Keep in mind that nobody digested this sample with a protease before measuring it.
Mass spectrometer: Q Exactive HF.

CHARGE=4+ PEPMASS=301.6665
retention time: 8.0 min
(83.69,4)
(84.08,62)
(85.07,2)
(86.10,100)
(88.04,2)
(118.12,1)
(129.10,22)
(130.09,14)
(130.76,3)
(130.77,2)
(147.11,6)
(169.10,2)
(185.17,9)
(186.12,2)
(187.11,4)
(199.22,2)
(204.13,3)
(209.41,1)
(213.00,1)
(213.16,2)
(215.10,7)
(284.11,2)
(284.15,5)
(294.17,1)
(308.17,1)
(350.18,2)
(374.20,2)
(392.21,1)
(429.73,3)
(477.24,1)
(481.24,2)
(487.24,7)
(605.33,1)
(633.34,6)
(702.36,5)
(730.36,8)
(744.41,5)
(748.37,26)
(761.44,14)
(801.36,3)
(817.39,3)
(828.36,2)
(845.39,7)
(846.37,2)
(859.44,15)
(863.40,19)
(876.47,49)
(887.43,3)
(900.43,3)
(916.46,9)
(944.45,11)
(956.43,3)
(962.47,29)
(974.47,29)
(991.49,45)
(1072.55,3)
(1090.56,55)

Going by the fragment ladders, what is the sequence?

Precursor: m/z 301.6665; charge: 4+; neutral mass: 1202.637 Da.

y series, read from the C-terminus, starting from water plus a proton (19.018):
y1 147.11: +128.09 = K
y2 204.13: +57.02 = G
y4 392.21: +188.08 = perhaps G + M, or S + T (order unknown)
y6 605.33: +213.12 = perhaps G + R, or N + V (order unknown)
y7 761.44: +156.11 = R
y8 876.47: +115.03 = D
y9 991.49: +115.02 = D
y10 1090.56: +99.07 = V
MH+ exceeds the last y ion by 113.08, corresponding to L/I

Reading, N- to C-terminus: LVDDR<213.12><188.08>GK (unresolved stretches are given as masses). L is written for L/I.

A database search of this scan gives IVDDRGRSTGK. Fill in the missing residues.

- GR: calculated 213.123, observed 213.12
- ST: calculated 188.080, observed 188.08
Calculated mass 1202.637 Da; observed 1202.637 Da.

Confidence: very strong
Annotation: 147.11 [y1 +K], 204.13 [y2 +G], 392.21 [y4 +ST], 605.33 [y6 +GR], 761.44 [y7 +R], 876.47 [y8 +D], 991.49 [y9 +D], 1090.56 [y10 +V], 213.16 [b2 +IV], 129.10 [y1-H2O], 130.09 [y1-NH3], 186.12 [y2-H2O], 187.11 [y2-NH3], 744.41 [y7-NH3], 859.44 [y8-NH3], 429.73 [y8-H2O++], 974.47 [y9-NH3], 487.24 [y9-H2O++], 1072.55 [y10-H2O], 185.17 [a2], 215.10 [VD internal], 84.08 [imm K-NH3], 86.10 [imm L/I], 88.04 [imm D]